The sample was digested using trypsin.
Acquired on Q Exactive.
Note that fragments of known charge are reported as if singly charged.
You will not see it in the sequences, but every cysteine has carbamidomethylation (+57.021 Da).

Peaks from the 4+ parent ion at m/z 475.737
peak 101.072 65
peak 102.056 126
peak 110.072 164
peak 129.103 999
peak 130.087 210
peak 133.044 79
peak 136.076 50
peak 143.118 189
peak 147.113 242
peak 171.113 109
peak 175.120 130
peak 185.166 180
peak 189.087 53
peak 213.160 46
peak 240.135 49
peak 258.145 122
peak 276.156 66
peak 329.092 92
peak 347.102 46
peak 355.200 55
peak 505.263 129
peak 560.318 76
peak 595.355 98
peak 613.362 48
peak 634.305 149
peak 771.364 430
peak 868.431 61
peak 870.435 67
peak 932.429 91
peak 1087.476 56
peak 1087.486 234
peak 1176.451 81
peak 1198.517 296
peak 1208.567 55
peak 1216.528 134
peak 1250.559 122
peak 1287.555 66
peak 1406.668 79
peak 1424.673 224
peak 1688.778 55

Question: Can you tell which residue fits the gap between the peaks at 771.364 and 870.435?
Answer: For a gap of 99.071, the match is valine (V), with residue mass 99.068.

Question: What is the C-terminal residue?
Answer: Lysine, K.

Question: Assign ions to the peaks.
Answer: 147.113: y1 +K, 276.156: y2 +E, 505.263: y4 +TQ, 634.305: y5 +E, 771.364: y6 +H, 870.435: y7 +V, 1087.486: y9 +GC, 1216.528: y10 +E, 1287.555: y11 +A, 213.160: b2 +VL, 613.362: b6, 129.103: y1-H2O, 130.087: y1-NH3, 258.145: y2-H2O, 1198.517: y10-H2O, 595.355: b6-H2O, 185.166: a2, 329.092: int. EGC-H2O, 347.102: int. EGC, 101.072: imm. Q, 102.056: imm. E, 110.072: imm. H, 133.044: imm. C(cam)

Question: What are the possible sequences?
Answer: VLKGNTAEGCVHETQEK
Match probability: 0.99
Not ruled out: none in contention

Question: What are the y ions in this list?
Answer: y1, y2, y4, y5, y6, y7, y9, y10 and y11.

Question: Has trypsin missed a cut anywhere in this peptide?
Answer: missed=1; after K3.